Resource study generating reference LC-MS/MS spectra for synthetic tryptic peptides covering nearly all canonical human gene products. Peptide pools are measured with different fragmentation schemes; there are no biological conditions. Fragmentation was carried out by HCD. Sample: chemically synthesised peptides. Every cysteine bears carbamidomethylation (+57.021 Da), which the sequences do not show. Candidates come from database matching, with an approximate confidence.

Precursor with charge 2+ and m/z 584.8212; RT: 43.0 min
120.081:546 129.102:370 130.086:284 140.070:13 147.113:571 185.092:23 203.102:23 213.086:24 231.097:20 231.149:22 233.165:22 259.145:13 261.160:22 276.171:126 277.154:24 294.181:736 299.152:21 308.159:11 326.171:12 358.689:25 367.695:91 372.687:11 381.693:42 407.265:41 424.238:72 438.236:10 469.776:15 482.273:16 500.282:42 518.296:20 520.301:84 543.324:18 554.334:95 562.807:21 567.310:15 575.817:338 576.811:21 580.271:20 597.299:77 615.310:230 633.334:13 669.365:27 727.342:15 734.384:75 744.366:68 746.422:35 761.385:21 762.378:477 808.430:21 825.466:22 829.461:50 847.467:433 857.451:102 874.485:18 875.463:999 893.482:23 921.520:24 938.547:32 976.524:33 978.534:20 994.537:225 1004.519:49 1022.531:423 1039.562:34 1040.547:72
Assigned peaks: imm. F 120.081; y(1)-H2O 129.102; y(1)-NH3 130.086; y(1) 147.113; a(2) 203.102; b(2)-H2O 213.086; b(2) 231.097; internal FI-CO 233.165; internal FI 261.160; y(2)-H2O 276.171; y(2)-NH3 277.154; y(2) 294.181; b(5)-H2O^2 299.152; b(5)^2 308.159; b(3)-H2O 326.171; b(6)-H2O^2 372.687; b(6)^2 381.693; y(3) 407.265; b(7)^2 438.236; y(7)^2 469.776; b(4)-H2O 482.273; b(4) 500.282; y(8)^2 520.301; y(4) 554.334; p-H2O^2 575.817; b(5)-H2O 597.299; b(5) 615.310; y(5) 669.365; a(6) 734.384; b(6)-H2O 744.366; b(6) 762.378; y(6)-NH3 808.430; y(6) 825.466; a(7) 847.467; b(7)-H2O 857.451; b(7) 875.463; y(7)-NH3 921.520; y(7) 938.547; a(8) 994.537; b(8)-H2O 1004.519; b(8) 1022.531
Match: ETLRDFIFK - 99%
Chemical formula: C55H85N13O15
Calculated monoisotopic mass: 1167.6288 Da
Explained intensity: 91%
Bonds covered: 8 of 8
Order taken from the database: none